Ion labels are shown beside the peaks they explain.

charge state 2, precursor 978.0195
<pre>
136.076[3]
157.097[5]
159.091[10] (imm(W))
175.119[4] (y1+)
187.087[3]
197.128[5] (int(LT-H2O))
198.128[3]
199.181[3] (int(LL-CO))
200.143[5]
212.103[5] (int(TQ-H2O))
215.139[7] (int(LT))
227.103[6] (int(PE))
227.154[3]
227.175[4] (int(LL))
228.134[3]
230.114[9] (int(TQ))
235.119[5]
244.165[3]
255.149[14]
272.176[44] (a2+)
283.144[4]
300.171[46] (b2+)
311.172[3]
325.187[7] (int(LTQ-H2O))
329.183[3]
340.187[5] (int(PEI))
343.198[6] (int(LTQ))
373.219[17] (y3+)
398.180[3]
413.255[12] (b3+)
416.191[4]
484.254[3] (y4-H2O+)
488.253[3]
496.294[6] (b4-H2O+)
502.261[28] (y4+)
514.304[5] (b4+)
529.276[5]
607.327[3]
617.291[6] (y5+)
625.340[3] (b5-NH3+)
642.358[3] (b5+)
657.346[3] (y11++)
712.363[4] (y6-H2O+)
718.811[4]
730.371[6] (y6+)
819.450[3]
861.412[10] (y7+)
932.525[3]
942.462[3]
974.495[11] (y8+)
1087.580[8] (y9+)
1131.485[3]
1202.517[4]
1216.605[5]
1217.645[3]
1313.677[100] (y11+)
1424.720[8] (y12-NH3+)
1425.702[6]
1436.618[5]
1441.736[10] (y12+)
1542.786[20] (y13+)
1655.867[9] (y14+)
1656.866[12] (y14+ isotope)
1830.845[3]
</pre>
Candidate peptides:
* WLLTQPEILMLDEPTR | 99%
Modifications: none; Calculated mass: 1954.0234 Da; Mass error: +0.5 ppm; Cleavages seen: 12 of 15; Precursor neutral mass: 1954.024 Da; Order not fixed by the main ion series: W1-L2, P6-E7, P14-T15

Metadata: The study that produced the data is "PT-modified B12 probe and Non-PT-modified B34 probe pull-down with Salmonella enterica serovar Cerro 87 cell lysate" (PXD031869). Species: Salmonella enterica subsp. enterica serovar Cerro. Recorded for this sample: strain: Cerro 87; material: cell lysate pull-down; medium: LB; treatment: PT-modified DNA probe B12 pull-down. Cleavage enzyme: trypsin. MS/MS acquired on Q Exactive.